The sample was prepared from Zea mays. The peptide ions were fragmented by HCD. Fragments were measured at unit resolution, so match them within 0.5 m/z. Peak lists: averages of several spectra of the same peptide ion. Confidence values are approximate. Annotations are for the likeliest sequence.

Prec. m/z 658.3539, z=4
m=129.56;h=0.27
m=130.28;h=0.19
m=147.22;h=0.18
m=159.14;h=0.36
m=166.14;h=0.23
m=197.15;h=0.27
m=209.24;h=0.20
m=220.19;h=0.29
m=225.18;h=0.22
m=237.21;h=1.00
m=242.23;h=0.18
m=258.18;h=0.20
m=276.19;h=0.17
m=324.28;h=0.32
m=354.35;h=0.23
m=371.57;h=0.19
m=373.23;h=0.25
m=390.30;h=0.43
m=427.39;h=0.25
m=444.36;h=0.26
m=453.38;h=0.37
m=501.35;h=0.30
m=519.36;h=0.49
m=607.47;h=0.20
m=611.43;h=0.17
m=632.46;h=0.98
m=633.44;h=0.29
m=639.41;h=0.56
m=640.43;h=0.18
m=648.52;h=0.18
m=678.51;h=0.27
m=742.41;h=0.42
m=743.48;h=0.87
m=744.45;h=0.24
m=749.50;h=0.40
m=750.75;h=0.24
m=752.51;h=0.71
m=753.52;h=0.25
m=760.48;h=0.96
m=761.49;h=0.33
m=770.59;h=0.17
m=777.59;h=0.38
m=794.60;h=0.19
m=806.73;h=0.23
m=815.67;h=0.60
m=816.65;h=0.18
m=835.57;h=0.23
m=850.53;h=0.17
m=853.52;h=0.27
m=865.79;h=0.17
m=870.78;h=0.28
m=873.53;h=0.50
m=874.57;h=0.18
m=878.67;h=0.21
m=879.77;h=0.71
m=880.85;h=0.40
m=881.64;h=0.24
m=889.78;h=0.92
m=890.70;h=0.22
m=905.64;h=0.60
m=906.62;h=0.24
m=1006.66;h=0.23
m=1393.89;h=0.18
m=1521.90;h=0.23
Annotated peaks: y1 +K at 147.22; y2 +E at 276.19; y3 +N at 390.30; y4 +E at 519.36; y5 +L at 632.46; y6 +Q at 760.48; y7 +I at 873.53; y15^2+ at 889.78; b2 +VH at 237.21; b3 +S at 324.28; b4 +E at 453.38; b5 +W at 639.41; b6 +L at 752.51; b7 +T at 853.52; b7^2+ at 427.39; b14^2+ at 815.67; b15^2+ +Q at 879.77; y2-H2O at 258.18; y3-NH3 at 373.23; y6-NH3 at 743.48; y12-H2O at 1393.89; b7-H2O at 835.57; b14-H2O^2+ at 806.73; b15-H2O^2+ at 870.78; a2 at 209.24; a5 at 611.43; immonium W at 159.14; y5 iso1 at 633.44; b5 iso1 at 640.43; y6-NH3 iso1 at 744.45; b6 iso1 at 753.52; y6 iso1 at 761.49; y7 iso1 at 874.57
Call: VHSEWLTPLRPIAEQIQLENEK (99%)
Modifications: none; Chemical formula: C118H188N32O36; Calculated monoisotopic mass: 2629.3864 Da; Residues whose order the peaks leave open: V1-H2, P8-E14